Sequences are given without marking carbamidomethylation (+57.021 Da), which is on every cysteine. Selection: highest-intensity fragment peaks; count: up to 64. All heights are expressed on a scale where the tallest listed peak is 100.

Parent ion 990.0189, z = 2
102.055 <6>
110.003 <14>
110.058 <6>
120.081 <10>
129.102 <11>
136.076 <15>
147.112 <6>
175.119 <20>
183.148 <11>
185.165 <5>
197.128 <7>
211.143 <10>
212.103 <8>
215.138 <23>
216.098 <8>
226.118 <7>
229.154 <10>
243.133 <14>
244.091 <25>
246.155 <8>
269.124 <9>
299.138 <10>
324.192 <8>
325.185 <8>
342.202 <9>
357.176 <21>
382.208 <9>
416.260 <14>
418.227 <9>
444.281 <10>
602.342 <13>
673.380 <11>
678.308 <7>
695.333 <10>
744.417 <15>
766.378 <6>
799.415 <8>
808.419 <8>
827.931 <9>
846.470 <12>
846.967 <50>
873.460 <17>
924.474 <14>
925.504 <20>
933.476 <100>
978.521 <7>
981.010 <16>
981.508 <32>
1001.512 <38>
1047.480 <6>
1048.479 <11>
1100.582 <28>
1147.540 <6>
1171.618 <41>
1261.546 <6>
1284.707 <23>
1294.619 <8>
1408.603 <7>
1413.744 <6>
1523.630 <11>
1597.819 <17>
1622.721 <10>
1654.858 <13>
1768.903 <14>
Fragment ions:
175.119,y1
246.155,y2
416.260,y4
602.342,y5
673.380,y6
744.417,y7
873.460,y8
1001.512,y9
1100.582,y10
1171.618,y11
1284.707,y12
1413.744,y13
1597.819,y15
799.415,y15++
1654.858,y16
827.931,y16++
1768.903,y17
933.476,y18++
211.143,b2
325.185,b3
382.208,b4
695.333,b7
808.419,b8
978.521,b10
924.474,y18-H2O++
678.308,b7-NH3
183.148,a2
981.010,precursor-H2O++
981.508,precursor-NH3++
212.103,int(PN)
215.138,int(EL-CO)
243.133,int(EL)
269.124,int(PNG)
357.176,int(VQE)
102.055,Imm-E
Peptide call: IPNGPSELAVQEAAWGLAR
Reliability: almost certain
Modified residues: none; Molecular formula: C88H139N25O27; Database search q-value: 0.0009; Precursor neutral mass: 1978.023 Da; Specificity: one end was not made by the enzyme

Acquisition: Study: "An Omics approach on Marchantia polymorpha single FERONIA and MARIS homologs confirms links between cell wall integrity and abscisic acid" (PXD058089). Organism: Marchantia polymorpha. Sample conditions: run type: fraction series; material: thallus with rhizoids; pooled conditions: Tak-1, Tak-2, Mpfer-1, Mpmri-1; extract: strong cation exchange fractionation; fraction: SCX fraction 7. Enzyme: trypsin. Fragmentation was carried out by HCD, with Q Exactive Plus as the instrument.